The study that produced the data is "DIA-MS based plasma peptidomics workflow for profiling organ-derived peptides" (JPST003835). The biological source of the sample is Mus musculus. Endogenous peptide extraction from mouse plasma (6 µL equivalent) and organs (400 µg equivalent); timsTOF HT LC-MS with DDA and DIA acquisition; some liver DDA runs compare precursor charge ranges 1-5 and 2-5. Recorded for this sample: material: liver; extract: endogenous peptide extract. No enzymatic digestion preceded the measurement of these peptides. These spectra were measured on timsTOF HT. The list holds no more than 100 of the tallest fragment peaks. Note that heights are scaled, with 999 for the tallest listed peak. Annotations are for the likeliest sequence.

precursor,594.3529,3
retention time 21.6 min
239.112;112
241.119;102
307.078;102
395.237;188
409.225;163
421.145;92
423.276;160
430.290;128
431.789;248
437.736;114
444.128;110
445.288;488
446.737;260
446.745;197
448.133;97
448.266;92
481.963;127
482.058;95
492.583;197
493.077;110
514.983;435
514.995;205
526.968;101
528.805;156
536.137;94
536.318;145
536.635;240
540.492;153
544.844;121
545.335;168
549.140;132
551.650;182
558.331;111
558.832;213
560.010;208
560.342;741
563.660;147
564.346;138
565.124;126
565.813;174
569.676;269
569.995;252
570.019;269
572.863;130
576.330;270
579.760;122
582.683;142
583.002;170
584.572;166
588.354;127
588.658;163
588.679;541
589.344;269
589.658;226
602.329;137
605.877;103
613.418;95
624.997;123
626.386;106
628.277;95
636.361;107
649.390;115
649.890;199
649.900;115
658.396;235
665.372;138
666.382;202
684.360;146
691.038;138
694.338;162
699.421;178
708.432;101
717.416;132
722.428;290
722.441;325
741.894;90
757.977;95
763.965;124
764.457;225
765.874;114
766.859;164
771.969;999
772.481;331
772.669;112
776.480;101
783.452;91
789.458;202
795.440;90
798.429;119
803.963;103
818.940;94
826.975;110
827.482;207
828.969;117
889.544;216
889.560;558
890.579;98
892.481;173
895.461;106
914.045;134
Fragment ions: {"y6": 666.382, "y7 +E": 795.440, "y8 +P": 892.481, "y8++": 446.745, "y13++": 783.452, "y14++ +S": 826.975, "y14+++": 551.650, "b5": 613.418, "b6 +Y": 776.480, "b7 +L": 889.560, "b7++": 445.288, "b9++ +PE": 558.331, "b11++ +SL": 658.396, "b12++ +K": 722.441, "b13++ +V": 771.969, "y8-H2O++": 437.736, "b11-H2O++": 649.390, "b11-NH3++": 649.890, "parent-H2O+++": 588.354, "parent-NH3+++": 588.679, "internal-RKY": 448.266, "y14++ isotope": 827.482}
Ranking: {"KSLRKYLPESLKVYG": "confident, 99%"}
Molecular formula: C83H137N21O22; Calculated monoisotopic mass: 1780.0247 Da; Bond coverage: 10 of 14; Protein: Glycine N-acyltransferase (Glyat, Q91XE0); Position in protein: 16-30; Taxon: Mus musculus; Order not fixed by the main ion series: L3-K5, S10-L11, Y14-G15